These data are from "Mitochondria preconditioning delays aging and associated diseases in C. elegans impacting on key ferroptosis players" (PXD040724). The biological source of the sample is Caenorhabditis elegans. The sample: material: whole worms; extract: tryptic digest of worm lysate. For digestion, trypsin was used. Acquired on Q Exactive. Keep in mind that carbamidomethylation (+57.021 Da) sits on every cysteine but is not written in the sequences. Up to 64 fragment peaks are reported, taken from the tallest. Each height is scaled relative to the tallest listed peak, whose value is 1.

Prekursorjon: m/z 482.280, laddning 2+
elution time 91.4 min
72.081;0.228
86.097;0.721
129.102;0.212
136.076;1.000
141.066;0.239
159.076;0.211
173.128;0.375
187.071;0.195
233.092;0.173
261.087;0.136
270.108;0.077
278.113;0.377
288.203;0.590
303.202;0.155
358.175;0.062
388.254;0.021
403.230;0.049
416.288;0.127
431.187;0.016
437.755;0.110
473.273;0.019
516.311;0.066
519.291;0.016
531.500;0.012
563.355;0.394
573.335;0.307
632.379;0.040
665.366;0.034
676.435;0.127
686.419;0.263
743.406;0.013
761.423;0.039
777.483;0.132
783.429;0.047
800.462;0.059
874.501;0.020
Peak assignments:
  303.202 y3
  416.288 y4
  563.355 y5
  676.435 y6
  777.483 y7
  187.071 b2
  129.102 y1-18
  874.501 y8-18
  437.755 y8-18^2
  270.108 b3-18
  159.076 a2
  473.273 parent-18^2
  72.081 immonium V
  86.097 immonium L/I
Peptide matches:
1. ADTLFLGVK (prob. 99%)
Calculated mass: 962.5437 Da; Protein match: PAW domain-containing protein (CELE_Y50D4B.4, A0A0K3ASH9); Species: Caenorhabditis elegans; Order not fixed by the main ion series: A1-D2, G7-K9
Probably mixed in: YNLGLDIR (2+), giving b2 278.113, y2 288.203, y3 403.230, y4 516.311, y5 573.335, y6 686.419, y7 800.462